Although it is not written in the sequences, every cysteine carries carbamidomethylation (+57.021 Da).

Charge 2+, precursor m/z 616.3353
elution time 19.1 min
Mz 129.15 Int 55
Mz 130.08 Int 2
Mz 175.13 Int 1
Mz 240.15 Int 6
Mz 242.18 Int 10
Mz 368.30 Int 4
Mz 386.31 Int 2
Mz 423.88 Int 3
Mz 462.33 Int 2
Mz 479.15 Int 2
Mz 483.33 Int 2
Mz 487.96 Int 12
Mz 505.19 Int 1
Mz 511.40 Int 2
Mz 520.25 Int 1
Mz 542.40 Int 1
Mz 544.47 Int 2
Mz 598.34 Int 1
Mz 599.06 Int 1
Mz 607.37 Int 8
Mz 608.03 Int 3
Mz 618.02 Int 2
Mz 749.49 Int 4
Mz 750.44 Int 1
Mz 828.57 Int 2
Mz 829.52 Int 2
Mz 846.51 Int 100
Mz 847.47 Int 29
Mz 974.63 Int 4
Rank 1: GSLKPGTESISR, weak
Precursor neutral mass: 1230.656 Da
Peaks accounted for: none

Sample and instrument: Conditions of this sample: run type: standard. Precursor fragmentation: HCD. Material: synthetic peptides.